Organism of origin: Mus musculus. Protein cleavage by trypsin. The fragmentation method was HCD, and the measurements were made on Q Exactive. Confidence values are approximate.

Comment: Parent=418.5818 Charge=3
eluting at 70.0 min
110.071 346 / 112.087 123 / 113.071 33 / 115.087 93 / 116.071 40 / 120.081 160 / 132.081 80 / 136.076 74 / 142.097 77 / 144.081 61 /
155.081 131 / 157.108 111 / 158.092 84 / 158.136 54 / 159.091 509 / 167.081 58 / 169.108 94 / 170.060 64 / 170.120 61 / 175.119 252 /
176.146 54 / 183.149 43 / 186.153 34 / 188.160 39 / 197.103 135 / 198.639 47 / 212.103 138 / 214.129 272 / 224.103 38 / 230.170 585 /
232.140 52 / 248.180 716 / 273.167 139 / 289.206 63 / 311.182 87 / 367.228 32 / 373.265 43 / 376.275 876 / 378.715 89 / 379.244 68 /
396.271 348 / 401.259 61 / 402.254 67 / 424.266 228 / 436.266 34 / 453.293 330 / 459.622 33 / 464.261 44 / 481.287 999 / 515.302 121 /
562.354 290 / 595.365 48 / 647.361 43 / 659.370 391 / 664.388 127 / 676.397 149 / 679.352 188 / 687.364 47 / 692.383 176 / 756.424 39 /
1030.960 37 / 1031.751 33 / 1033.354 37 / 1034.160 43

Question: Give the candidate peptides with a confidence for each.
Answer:
* RGPLGPNWK[TMT6plex] 99%

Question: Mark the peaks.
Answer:
376.275  y1+ +K[TMT6plex]
562.354  y2+ +W
676.397  y3+ +N
214.129  b2+ +RG
311.182  b3+ +P
424.266  b4+ +L
481.287  b5+ +G
692.383  b7+ +PN
273.167  y2-NH3++
659.370  y3-NH3+
756.424  y4-NH3+
378.715  y4-NH3++
197.103  b2-NH3+
464.261  b5-NH3+
232.140  b5-H2O++
396.271  a4+
453.293  a5+
664.388  a7+
155.081  int GP
212.103  int PN
112.087  imm(R-NH3)
159.091  imm(W)
230.170  cleaved tag